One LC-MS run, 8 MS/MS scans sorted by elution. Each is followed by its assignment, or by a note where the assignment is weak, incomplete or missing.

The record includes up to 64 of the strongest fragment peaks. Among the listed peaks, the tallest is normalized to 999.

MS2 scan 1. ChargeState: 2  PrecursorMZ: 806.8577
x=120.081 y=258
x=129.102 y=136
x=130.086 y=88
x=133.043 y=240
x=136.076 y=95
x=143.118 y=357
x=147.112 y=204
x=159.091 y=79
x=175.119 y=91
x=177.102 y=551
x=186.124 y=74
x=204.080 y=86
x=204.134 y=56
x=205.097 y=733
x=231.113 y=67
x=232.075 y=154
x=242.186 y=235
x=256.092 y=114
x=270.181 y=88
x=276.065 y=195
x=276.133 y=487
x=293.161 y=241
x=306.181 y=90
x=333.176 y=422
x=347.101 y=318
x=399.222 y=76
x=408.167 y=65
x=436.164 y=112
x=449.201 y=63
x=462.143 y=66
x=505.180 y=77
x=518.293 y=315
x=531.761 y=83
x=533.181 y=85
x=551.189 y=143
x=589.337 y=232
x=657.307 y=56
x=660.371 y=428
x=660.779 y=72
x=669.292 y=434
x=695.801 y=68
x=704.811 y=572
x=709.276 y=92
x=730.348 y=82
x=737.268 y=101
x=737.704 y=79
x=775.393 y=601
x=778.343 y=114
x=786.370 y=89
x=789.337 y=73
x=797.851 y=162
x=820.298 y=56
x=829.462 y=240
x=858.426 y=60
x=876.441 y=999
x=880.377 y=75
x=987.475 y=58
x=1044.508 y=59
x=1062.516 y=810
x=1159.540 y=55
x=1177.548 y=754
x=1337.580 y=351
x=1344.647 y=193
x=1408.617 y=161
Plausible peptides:
1. GFAC[Carbamidomethyl]DWTDAAK[Carbamidomethyl]GEK	0.75
2. none of these	0.25
Fragment matches: 147.112 -> y1, 333.176 -> y3, 518.293 -> y4, 589.337 -> y5, 660.371 -> y6, 775.393 -> y7, 876.441 -> y8, 1062.516 -> y9, 531.761 -> y9++, 1177.548 -> y10, 1408.617 -> y12, 704.811 -> y12++, 778.343 -> y13++, 205.097 -> b2, 276.133 -> b3, 436.164 -> b4, 551.189 -> b5, 737.268 -> b6, 129.102 -> y1-H2O, 130.086 -> y1-NH3, 858.426 -> y8-H2O, 1044.508 -> y9-H2O, 1159.540 -> y10-H2O, 695.801 -> y12-H2O++, 533.181 -> b5-H2O, 820.298 -> b7-H2O, 177.102 -> a2, 408.167 -> a4, 709.276 -> a6, 797.851 -> precursor-H2O++, 204.080 -> AC[Carbamidomethyl]-CO internal, 232.075 -> AC[Carbamidomethyl] internal, 276.065 -> C[Carbamidomethyl]D internal, 347.101 -> AC[Carbamidomethyl]D internal, 462.143 -> C[Carbamidomethyl]DW internal, 120.081 -> immonium F, 133.043 -> immonium C(cam), 159.091 -> immonium W

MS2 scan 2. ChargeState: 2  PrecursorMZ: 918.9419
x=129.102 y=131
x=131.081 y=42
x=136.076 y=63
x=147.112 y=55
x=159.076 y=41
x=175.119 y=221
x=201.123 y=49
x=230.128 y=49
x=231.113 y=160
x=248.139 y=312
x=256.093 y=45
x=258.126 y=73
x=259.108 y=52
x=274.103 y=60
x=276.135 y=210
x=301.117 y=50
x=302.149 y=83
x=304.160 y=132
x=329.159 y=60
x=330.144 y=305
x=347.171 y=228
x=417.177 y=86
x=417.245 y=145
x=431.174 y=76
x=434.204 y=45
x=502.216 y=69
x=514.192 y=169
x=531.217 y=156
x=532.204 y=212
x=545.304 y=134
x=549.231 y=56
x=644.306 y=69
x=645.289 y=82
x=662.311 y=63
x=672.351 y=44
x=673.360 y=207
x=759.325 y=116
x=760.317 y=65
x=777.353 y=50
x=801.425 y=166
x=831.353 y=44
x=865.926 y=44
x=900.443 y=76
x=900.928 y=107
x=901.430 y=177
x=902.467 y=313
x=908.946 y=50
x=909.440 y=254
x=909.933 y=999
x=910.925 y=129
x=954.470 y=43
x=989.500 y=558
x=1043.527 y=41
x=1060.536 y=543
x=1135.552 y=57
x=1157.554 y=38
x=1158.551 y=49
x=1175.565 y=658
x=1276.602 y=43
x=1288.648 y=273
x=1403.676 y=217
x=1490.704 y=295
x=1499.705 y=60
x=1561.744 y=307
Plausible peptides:
1. QFASDLDASTQQQLER	0.99
Fragment matches: 175.119 -> y1, 304.160 -> y2, 417.245 -> y3, 545.304 -> y4, 673.360 -> y5, 801.425 -> y6, 902.467 -> y7, 989.500 -> y8, 1060.536 -> y9, 1175.565 -> y10, 1288.648 -> y11, 1403.676 -> y12, 1490.704 -> y13, 1561.744 -> y14, 276.135 -> b2, 347.171 -> b3, 434.204 -> b4, 549.231 -> b5, 662.311 -> b6, 1157.554 -> y10-H2O, 258.126 -> b2-H2O, 259.108 -> b2-NH3, 329.159 -> b3-H2O, 330.144 -> b3-NH3, 417.177 -> b4-NH3, 531.217 -> b5-H2O, 532.204 -> b5-NH3, 644.306 -> b6-H2O, 645.289 -> b6-NH3, 759.325 -> b7-H2O, 760.317 -> b7-NH3, 831.353 -> b8-NH3, 248.139 -> a2, 909.933 -> precursor-H2O++, 131.081 -> AS-CO internal, 159.076 -> AS internal, 256.093 -> ASD-H2O internal, 274.103 -> ASD internal, 431.174 -> SDLD internal, 1158.551 -> y10-H2O isotope

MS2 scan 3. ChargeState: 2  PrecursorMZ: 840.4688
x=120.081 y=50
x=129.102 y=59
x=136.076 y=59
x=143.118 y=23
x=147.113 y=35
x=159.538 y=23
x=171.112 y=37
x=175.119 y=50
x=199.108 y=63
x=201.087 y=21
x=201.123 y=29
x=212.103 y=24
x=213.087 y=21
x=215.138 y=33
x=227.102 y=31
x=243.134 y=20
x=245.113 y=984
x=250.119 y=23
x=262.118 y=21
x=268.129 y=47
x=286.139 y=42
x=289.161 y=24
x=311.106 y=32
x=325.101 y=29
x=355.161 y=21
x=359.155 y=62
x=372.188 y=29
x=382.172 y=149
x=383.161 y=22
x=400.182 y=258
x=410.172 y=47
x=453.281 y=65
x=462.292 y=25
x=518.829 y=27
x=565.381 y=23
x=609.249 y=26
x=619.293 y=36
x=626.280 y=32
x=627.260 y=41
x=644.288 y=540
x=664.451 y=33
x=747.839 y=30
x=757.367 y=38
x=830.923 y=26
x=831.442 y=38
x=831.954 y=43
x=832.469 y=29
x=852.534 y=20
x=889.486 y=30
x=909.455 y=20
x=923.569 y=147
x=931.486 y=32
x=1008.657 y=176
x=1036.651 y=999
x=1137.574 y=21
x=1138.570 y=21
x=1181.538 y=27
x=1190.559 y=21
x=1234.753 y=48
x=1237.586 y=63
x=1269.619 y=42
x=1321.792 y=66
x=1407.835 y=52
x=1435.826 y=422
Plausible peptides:
1. RPIVVVSTAIPTSNPE	0.99
Fragment matches: 245.113 -> y2, 359.155 -> y3, 644.288 -> y6, 757.367 -> y7, 565.381 -> b5, 664.451 -> b6, 852.534 -> b8, 923.569 -> b9, 462.292 -> b9++, 1036.651 -> b10, 518.829 -> b10++, 1234.753 -> b12, 1321.792 -> b13, 1435.826 -> b14, 227.102 -> y2-H2O, 626.280 -> y6-H2O, 627.260 -> y6-NH3, 453.281 -> b9-H2O++, 1008.657 -> a10, 1407.835 -> a14, 831.954 -> precursor-NH3++, 171.112 -> PT-CO internal, 199.108 -> PT internal, 212.103 -> NP internal, 268.129 -> PTS-H2O internal, 286.139 -> PTS internal, 400.182 -> PTSN internal

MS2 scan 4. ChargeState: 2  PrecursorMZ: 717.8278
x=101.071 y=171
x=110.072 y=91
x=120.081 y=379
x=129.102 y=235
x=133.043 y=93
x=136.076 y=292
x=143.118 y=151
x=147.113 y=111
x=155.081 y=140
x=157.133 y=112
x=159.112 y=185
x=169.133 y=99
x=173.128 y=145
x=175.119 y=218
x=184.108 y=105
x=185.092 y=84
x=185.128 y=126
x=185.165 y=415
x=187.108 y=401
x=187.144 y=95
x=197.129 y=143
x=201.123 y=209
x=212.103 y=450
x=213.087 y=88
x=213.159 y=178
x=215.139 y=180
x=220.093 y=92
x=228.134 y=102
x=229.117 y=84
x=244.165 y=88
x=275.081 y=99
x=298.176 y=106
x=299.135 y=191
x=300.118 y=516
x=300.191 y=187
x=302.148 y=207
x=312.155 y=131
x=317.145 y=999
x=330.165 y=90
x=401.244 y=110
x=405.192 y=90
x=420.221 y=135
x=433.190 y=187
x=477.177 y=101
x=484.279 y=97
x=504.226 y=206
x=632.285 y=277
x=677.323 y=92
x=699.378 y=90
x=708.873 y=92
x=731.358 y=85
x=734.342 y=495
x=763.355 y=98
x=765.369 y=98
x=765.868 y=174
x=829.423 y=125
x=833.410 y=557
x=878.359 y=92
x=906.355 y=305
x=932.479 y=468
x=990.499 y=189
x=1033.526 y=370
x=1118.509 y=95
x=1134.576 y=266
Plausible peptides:
1. VIPGFMAQGGC[Carbamidomethyl]PNS	0.75
2. none of these	0.25
Fragment matches: 220.093 -> y2, 317.145 -> y3, 477.177 -> y4, 213.159 -> b2, 1118.509 -> b11, 299.135 -> y3-H2O, 300.118 -> y3-NH3, 185.165 -> a2, 275.081 -> GGC[Carbamidomethyl] internal, 302.148 -> PGF internal, 433.190 -> PGFM internal, 504.226 -> PGFMA internal, 632.285 -> PGFMAQ internal, 101.071 -> immonium Q, 120.081 -> immonium F, 133.043 -> immonium C(cam)

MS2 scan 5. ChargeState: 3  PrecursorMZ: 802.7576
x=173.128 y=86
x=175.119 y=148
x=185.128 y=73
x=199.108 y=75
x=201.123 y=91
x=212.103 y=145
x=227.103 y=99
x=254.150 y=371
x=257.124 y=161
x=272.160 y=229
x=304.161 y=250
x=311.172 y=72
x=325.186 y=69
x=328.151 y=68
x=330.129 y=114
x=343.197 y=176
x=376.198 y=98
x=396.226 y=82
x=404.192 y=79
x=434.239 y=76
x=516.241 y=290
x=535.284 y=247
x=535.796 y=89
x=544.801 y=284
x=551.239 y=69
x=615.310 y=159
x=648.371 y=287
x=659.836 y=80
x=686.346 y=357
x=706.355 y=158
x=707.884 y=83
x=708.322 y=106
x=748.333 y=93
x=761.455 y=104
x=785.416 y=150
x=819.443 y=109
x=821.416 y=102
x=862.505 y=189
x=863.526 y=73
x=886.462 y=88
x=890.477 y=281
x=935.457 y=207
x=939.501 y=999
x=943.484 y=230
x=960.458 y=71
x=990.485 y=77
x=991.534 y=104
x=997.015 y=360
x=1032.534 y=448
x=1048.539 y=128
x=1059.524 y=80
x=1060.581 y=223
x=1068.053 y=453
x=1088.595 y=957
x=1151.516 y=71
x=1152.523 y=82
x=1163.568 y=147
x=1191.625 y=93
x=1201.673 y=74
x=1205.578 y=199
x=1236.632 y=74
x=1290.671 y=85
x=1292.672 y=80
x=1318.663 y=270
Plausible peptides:
1. ASIAADPTLQSQLPETLLTSTAR + a sodium ion in place of a proton (+21.982 Da) (site open)	0.90
Fragment matches: 175.119 -> y1, 434.239 -> y4, 535.284 -> y5, 648.371 -> y6, 761.455 -> y7, 862.505 -> y8, 991.534 -> y9, 1088.595 -> y10, 544.801 -> y10++, 1201.673 -> y11, 997.015 -> y18++, 1032.534 -> y19++, 1068.053 -> y20++, 272.160 -> b3, 343.197 -> b4, 551.239 -> b6, 990.485 -> b10, 1205.578 -> b12, 1318.663 -> b13, 535.796 -> y10-H2O++, 254.150 -> b3-H2O, 325.186 -> b4-H2O, 396.226 -> b5-H2O, 1290.671 -> a13, 173.128 -> SI-CO internal, 185.128 -> IA internal, 199.108 -> PT internal, 201.123 -> SI internal, 227.103 -> PE internal, 328.151 -> PET internal

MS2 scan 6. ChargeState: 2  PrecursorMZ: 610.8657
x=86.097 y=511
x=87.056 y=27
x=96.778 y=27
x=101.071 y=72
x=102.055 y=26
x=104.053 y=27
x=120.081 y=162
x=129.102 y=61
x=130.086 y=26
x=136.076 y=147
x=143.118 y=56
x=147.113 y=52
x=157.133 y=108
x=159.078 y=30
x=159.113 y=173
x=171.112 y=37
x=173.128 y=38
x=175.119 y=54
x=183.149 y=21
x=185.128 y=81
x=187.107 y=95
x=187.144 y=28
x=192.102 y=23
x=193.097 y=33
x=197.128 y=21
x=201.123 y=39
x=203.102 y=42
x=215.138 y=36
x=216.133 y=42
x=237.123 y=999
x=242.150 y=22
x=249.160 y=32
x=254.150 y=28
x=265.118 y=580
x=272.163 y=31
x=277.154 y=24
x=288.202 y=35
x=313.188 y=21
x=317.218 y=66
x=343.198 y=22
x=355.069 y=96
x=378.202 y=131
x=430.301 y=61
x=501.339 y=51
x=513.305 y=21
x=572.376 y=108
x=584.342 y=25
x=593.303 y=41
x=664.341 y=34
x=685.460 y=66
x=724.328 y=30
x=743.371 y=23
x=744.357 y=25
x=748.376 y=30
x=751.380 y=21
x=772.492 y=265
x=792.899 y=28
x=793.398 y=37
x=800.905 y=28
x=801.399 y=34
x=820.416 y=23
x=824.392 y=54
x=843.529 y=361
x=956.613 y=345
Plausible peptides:
1. TYLASLAALGIK	0.99
Fragment matches: 147.113 -> y1, 317.218 -> y3, 430.301 -> y4, 501.339 -> y5, 572.376 -> y6, 685.460 -> y7, 772.492 -> y8, 843.529 -> y9, 956.613 -> y10, 265.118 -> b2, 378.202 -> b3, 129.102 -> y1-H2O, 130.086 -> y1-NH3, 237.123 -> a2, 143.118 -> LG-CO internal, 157.133 -> LA-CO internal, 159.078 -> AS internal, 171.112 -> LG internal, 173.128 -> SL-CO internal, 185.128 -> LA internal, 201.123 -> SL internal, 242.150 -> ALG internal, 249.160 -> YL-CO internal, 277.154 -> YL internal, 313.188 -> AALG internal, 343.198 -> ASLA internal, 86.097 -> immonium L/I, 136.076 -> immonium Y

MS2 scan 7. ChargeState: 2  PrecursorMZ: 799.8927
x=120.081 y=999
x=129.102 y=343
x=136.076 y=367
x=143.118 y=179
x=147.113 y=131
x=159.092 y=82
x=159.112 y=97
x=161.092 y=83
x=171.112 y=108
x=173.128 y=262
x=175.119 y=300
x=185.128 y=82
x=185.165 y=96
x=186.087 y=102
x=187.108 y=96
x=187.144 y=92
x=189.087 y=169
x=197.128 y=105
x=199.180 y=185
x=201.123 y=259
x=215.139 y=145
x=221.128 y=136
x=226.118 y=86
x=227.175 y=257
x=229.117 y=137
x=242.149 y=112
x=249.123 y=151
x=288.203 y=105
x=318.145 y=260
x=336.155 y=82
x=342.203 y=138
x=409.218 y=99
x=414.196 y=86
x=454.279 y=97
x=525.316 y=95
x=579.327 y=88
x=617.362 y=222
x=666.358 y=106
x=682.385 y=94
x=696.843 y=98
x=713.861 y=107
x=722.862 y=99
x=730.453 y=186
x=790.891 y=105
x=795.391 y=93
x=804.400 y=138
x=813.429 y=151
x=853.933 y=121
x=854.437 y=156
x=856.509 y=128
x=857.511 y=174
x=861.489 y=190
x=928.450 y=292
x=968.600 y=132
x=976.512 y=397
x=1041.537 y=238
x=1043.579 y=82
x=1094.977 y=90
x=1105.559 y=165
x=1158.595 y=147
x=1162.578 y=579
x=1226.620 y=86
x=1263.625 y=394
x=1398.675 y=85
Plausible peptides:
1. TSFTGEDMLTT[Formyl]VLR	0.45
2. TSFTGEDMLT[Formyl]TVLR	0.45
Localization is not certain.
Fragment matches (top candidate): 175.119 -> y1, 288.203 -> y2, 617.362 -> y5, 730.453 -> y6, 861.489 -> y7, 976.512 -> y8, 1105.559 -> y9, 1162.578 -> y10, 1263.625 -> y11, 189.087 -> b2, 336.155 -> b3, 696.843 -> y12-H2O++, 318.145 -> b3-H2O, 161.092 -> a2, 790.891 -> precursor-H2O++, 342.203 -> T[Formyl]VL internal, 120.081 -> immonium F

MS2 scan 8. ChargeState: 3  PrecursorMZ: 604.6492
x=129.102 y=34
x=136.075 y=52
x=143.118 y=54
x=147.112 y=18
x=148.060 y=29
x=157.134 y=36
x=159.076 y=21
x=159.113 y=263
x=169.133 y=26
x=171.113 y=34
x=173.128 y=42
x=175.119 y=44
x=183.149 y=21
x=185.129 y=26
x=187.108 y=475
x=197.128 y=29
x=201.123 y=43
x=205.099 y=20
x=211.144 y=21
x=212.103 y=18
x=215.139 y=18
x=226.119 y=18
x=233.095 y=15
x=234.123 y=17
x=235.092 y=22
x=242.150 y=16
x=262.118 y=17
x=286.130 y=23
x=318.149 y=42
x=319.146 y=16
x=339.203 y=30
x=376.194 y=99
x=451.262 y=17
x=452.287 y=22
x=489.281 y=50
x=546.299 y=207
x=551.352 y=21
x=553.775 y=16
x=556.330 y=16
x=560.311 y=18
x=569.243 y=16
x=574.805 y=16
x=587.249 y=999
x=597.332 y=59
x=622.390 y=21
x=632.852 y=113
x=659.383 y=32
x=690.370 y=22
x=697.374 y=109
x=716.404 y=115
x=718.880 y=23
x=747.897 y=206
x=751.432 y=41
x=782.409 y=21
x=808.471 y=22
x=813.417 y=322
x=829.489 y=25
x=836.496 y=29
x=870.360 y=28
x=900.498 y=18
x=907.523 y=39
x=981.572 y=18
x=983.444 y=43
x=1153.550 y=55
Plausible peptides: no peptide assigned

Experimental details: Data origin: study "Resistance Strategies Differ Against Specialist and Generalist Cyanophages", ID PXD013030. Proteins extracted in 2% SDC with sonication, reduced, alkylated and digested twice with trypsin, desalted on C18 tips; label-free reverse-phase nanoLC (180 min gradient) on a Q Exactive Plus, positive mode, top-10 HCD. Conditions of this sample: organism: Synechococcus; treatment: cyanophage infection. The proteins had been digested by trypsin. The fragmentation method was HCD.